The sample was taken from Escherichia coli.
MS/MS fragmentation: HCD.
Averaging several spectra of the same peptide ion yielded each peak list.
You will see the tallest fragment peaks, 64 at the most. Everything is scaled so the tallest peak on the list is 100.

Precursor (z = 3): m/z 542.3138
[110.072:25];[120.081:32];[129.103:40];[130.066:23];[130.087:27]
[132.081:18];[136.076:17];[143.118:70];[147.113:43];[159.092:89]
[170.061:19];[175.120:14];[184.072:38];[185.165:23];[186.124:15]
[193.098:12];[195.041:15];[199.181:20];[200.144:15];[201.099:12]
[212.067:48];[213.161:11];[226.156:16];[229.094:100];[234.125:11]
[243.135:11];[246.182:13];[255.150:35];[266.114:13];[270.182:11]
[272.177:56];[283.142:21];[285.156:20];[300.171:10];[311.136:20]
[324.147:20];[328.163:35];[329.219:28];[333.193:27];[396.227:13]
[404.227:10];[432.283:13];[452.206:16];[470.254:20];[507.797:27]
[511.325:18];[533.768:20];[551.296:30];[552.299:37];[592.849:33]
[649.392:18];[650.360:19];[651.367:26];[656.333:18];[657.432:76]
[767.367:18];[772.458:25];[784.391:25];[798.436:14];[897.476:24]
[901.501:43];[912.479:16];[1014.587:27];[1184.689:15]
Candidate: NNVIGLLEDPKSVVK
Reliability: 99%
Modifications: none
Formula: C72H125N19O23
Residues the ladder does not order: G5-L6, P10-K11, S12-V13
Annotated peaks: 147.113 (y1), 246.182 (y2), 432.283 (y4), 657.432 (y6), 329.219 (y6++), 772.458 (y7), 901.501 (y8), 1014.587 (y9), 507.797 (y9++), 1184.689 (y11), 592.849 (y11++), 649.392 (y12++), 229.094 (b2), 328.163 (b3), 129.103 (y1-H2O), 130.087 (y1-NH3), 272.177 (y5-NH3++), 212.067 (b2-NH3), 311.136 (b3-NH3), 201.099 (a2), 300.171 (a3), 270.182 (int(VIG)), 511.325 (int(PKSVV))